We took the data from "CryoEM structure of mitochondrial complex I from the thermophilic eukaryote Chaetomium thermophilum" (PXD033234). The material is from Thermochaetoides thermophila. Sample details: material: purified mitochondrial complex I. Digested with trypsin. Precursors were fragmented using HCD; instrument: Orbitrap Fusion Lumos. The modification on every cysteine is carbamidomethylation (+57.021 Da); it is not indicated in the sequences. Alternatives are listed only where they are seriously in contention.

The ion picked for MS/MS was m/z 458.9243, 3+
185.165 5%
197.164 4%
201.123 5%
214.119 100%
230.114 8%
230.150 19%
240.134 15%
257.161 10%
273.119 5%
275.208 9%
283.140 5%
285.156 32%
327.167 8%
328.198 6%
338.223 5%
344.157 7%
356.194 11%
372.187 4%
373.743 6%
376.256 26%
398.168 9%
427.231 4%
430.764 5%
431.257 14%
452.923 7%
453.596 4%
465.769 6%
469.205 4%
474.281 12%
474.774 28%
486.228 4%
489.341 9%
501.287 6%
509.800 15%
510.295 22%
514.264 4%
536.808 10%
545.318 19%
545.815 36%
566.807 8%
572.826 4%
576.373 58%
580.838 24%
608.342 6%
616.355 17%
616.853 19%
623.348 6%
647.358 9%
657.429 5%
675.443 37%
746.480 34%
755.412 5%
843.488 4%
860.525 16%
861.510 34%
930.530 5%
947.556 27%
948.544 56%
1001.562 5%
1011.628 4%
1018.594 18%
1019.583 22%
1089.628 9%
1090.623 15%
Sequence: AAAAAASN[+0.9840]AVSITKK
Confidence: fairly high
Chemical formula: C58H103N17O21; Calculated mass: 1373.7514 Da; Cleavages seen: 12 of 14; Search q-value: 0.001; Taxon: Chaetomium thermophilum; Measured neutral mass: 1373.751 Da; Stretches of unproven order: none
Interpreted peaks: 275.208 (y2), 376.256 (y3), 489.341 (y4), 576.373 (y5), 675.443 (y6), 338.223 (y6^2), 746.480 (y7), 373.743 (y7^2), 861.510 (y8), 431.257 (y8^2), 948.544 (y9), 474.774 (y9^2), 1019.583 (y10), 510.295 (y10^2), 1090.623 (y11), 545.815 (y11^2), 616.853 (y13^2), 214.119 (b3), 285.156 (b4), 356.194 (b5), 427.231 (b6), 514.264 (b7), 657.429 (y6-H2O), 843.488 (y8-H2O), 930.530 (y9-H2O), 465.769 (y9-H2O^2), 1001.562 (y10-H2O), 501.287 (y10-H2O^2), 536.808 (y11-H2O^2), 608.342 (y13-NH3^2), 257.161 (a4), 328.198 (a5), 452.923 (precursor-H2O^3), 201.123 (int SI), 230.114 (int AAS), 230.150 (int TK)